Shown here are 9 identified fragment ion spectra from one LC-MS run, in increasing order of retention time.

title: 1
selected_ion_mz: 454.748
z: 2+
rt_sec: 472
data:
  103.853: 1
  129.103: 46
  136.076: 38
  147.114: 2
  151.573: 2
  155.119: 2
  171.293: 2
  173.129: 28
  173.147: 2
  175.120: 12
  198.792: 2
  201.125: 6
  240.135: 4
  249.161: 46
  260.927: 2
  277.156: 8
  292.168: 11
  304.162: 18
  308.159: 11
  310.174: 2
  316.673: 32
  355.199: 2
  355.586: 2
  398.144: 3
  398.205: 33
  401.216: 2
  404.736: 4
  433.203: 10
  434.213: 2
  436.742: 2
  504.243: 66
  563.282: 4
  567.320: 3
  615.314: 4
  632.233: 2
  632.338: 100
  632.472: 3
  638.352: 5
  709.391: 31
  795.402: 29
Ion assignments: {"y1": 175.120, "y2": 304.162, "y3": 433.203, "y4": 504.243, "y5": 632.338, "y5++": 316.673, "y6": 795.402, "y6++": 398.205, "b2": 277.156, "y5-NH3": 615.314, "y5-NH3++": 308.159, "a2": 249.161, "internal YK": 292.168, "Imm-Y": 136.076}
Candidate peptides:
  LYKAEER [firm]
Stretches of unproven order: none

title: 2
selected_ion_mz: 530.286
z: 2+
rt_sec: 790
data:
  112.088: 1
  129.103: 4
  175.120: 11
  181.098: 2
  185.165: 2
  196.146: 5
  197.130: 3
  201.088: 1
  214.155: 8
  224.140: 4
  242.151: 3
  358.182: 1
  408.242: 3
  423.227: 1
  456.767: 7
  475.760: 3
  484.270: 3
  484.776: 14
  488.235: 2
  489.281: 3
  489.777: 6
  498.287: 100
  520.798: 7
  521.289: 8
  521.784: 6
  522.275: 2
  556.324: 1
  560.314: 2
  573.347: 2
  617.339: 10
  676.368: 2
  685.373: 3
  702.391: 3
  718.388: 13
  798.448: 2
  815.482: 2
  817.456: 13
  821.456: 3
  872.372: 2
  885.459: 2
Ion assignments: {"y1": 175.120, "y4": 573.347, "y5": 702.391, "y6": 815.482, "y6++": 408.242, "y7++": 456.767, "b3": 358.182, "b7": 885.459, "y4-NH3": 556.324, "y5-NH3": 685.373, "y6-NH3": 798.448, "b2-CH4SO": 181.098, "b4-CH4SO": 423.227, "b7-CH4SO": 821.456, "precursor-CH4SO++": 498.287, "precursor-H2O++": 521.289, "Imm-R-NH3": 112.088}
Candidate peptides:
  M[Oxidation]PLEEIRR [firm]
Stretches of unproven order: E5-R7

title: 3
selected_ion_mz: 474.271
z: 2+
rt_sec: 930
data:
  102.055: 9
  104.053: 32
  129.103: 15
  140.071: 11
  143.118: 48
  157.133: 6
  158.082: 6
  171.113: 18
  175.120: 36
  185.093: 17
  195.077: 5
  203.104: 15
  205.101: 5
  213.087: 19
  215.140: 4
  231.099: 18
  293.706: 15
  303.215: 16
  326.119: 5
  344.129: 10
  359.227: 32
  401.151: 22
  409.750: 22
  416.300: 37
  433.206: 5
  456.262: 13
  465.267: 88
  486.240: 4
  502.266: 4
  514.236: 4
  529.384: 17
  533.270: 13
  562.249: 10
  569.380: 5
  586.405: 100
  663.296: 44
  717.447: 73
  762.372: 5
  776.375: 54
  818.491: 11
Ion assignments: {"y1": 175.120, "y2": 303.215, "y3": 416.300, "y4": 529.384, "y5": 586.405, "y5++": 293.706, "y6": 717.447, "y6++": 359.227, "y7": 818.491, "y7++": 409.750, "b2": 231.099, "y5-NH3": 569.380, "b2-H2O": 213.087, "b3-H2O": 344.129, "b4-H2O": 401.151, "b5-H2O": 514.236, "a1": 102.055, "a2": 203.104, "precursor-H2O++": 465.267, "internal GL-CO": 143.118, "internal GL": 171.113, "Imm-M": 104.053}
Candidate peptides:
  ETMGLLKR [firm]
Stretches of unproven order: none

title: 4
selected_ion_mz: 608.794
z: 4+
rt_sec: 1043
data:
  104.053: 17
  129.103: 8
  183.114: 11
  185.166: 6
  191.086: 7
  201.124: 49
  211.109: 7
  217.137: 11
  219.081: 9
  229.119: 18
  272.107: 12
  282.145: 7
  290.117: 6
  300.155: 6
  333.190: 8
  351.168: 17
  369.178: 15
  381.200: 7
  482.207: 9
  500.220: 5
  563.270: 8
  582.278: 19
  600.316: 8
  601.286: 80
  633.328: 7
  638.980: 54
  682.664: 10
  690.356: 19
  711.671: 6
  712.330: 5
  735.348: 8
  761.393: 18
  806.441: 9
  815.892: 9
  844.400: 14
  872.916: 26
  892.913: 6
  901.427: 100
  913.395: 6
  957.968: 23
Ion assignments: {"y3": 333.190, "y6": 633.328, "y7": 690.356, "y8": 761.393, "y8++": 381.200, "y17++": 815.892, "y18++": 844.400, "y18+++": 563.270, "y19++": 872.916, "y19+++": 582.278, "y20++": 901.427, "y20+++": 601.286, "y21++": 957.968, "y21+++": 638.980, "y22+++": 682.664, "y23+++": 711.671, "y24+++": 735.348, "b2": 229.119, "b3": 300.155, "y20-NH3++": 892.913, "b2-H2O": 211.109, "b3-H2O": 282.145, "b4-H2O": 369.178, "b5-H2O": 500.220, "a2": 201.124, "internal SM-CO": 191.086, "internal SM": 219.081, "internal ASM-H2O": 272.107, "internal ASM": 290.117, "Imm-M": 104.053}
Candidate peptides:
  EVASMLGGGGGGRPDMAQAGGKDASR [good]
Stretches of unproven order: E1-V2, G10-Q18, G21-D23, A24-R26

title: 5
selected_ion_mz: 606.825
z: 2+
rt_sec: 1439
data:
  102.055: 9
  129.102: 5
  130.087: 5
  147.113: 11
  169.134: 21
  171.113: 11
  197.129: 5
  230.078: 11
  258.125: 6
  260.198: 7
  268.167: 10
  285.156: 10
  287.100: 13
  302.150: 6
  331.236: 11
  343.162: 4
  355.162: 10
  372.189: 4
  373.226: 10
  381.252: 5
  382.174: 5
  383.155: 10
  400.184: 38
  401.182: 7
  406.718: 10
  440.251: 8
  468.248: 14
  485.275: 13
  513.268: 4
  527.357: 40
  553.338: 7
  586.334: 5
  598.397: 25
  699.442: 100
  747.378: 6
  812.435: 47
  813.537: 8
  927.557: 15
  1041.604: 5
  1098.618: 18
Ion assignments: {"y6": 586.334, "y8": 812.435, "y8++": 406.718, "b3": 302.150, "y6-NH3++": 285.156, "Imm-E": 102.055}
Candidate peptides:
  FGPVPEVTPGGR [good]
Stretches of unproven order: F1-P3, P5-E6, V7-R12

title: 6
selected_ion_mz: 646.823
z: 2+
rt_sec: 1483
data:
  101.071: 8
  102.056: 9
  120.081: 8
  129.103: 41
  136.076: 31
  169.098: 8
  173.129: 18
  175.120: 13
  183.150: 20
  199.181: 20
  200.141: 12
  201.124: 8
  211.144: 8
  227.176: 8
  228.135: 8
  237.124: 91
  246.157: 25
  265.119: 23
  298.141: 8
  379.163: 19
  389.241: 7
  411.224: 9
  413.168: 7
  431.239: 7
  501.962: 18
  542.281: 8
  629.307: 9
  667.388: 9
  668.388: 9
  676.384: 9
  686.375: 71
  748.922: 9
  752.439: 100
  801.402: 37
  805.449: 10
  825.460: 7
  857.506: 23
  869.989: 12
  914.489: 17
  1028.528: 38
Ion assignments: {"y3": 389.241, "y6": 686.375, "y7": 801.402, "y8": 914.489, "y9": 1028.528, "b2": 265.119, "b3": 379.163, "y1-H2O": 129.103, "a2": 237.124, "internal PA": 169.098, "internal NI-CO": 200.141, "internal NI": 228.135, "internal PAE": 298.141, "internal PAEI": 411.224, "internal DPAE": 413.168, "Imm-E": 102.056, "Imm-Y": 136.076}
Candidate peptides:
  TYNIDPAEIEK [firm]
Stretches of unproven order: T1-Y2, P6-E8, I9-K11

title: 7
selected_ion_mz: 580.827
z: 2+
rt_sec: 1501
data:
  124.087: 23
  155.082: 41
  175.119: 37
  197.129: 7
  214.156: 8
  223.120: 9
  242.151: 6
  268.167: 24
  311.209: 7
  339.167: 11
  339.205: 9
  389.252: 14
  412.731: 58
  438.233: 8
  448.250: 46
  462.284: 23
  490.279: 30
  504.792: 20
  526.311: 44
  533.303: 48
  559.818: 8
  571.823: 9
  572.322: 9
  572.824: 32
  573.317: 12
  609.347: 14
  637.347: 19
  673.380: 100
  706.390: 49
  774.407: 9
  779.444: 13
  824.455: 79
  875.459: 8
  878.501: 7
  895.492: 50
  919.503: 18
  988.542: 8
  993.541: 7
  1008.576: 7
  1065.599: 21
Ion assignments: {"y1": 175.119, "y6": 706.390, "y8": 919.503, "b2": 242.151, "b3-NH3": 339.167, "b4-NH3": 438.233, "a2": 214.156, "precursor-H2O++": 571.823, "precursor-H2O++ isotope": 572.322}
Candidate peptides:
  QLNVPIYGTR [good]
Stretches of unproven order: Q1-L2, N3-V4, P5-T9

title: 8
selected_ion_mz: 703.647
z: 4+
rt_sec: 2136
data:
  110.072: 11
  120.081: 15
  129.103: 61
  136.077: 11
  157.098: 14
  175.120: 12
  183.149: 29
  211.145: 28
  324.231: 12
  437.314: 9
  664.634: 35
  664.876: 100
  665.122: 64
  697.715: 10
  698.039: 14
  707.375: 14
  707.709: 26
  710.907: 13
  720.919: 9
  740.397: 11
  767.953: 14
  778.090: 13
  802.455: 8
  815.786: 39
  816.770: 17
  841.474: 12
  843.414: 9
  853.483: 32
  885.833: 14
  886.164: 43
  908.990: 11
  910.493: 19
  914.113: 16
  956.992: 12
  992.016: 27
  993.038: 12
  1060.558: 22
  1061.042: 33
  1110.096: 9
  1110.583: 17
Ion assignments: {"y1": 175.120, "y12++": 720.919, "y13++": 802.455, "y15++": 910.493, "y16++": 992.016, "y17++": 1060.558, "y17+++": 707.375, "y18++": 1110.096, "y18+++": 740.397, "y19+++": 778.090, "y20+++": 815.786, "y21+++": 853.483, "y22+++": 885.833, "b2": 157.098, "a2": 129.103, "internal PLI": 324.231, "internal PLIL": 437.314, "Imm-H": 110.072, "Imm-Y": 136.077, "y17+++ isotope": 707.709, "y22+++ isotope": 886.164}
Candidate peptides:
  GVPLILVHYDTYTTIEKISHLSRR [good]
Stretches of unproven order: G1-V2, D10-T11, T13-R23

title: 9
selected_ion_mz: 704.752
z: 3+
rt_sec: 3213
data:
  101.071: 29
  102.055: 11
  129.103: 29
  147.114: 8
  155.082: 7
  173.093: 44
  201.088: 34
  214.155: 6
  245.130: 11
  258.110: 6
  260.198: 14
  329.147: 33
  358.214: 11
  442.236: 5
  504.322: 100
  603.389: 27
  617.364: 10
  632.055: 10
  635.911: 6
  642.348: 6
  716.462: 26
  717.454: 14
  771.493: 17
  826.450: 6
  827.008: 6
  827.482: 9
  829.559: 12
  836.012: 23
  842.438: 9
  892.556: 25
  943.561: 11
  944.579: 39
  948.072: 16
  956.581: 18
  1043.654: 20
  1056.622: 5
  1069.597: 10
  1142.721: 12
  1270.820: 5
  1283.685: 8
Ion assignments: {"y1": 147.114, "y2": 260.198, "y4": 504.322, "y5": 603.389, "y7": 829.559, "y8": 944.579, "y9": 1043.654, "y10": 1142.721, "y11": 1270.820, "y11++": 635.911, "y14++": 771.493, "y15++": 836.012, "y16++": 892.556, "y17++": 956.581, "b2": 201.088, "b3": 329.147, "b4": 442.236, "b8": 842.438, "b10": 1069.597, "b12": 1283.685, "b12++": 642.348, "y1-H2O": 129.103, "y15-H2O++": 827.008, "y17-NH3++": 948.072, "a2": 173.093, "precursor++": 1056.622, "internal PF": 245.130, "internal EQ": 258.110, "internal PFL": 358.214, "Imm-Q": 101.071, "Imm-E": 102.055}
Candidate peptides:
  AEQLETGLKVVDLLVPFLK [firm]
Stretches of unproven order: A1-E2, T6-L8, P16-F17

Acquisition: The biological source of the sample is Desulfofundulus sp. TPOSR. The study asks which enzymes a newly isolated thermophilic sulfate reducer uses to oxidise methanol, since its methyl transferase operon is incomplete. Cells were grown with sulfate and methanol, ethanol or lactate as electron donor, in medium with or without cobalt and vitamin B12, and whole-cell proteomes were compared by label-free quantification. Recorded for this sample: strain: TPOSR (DSM 110707); genome: GCF_011393055.1; material: cells; treatment: lactate (20 mM) as electron donor; time: mid-exponential phase. Protein cleavage by trypsin. Instrument = Orbitrap Exploris 480; fragmentation = HCD.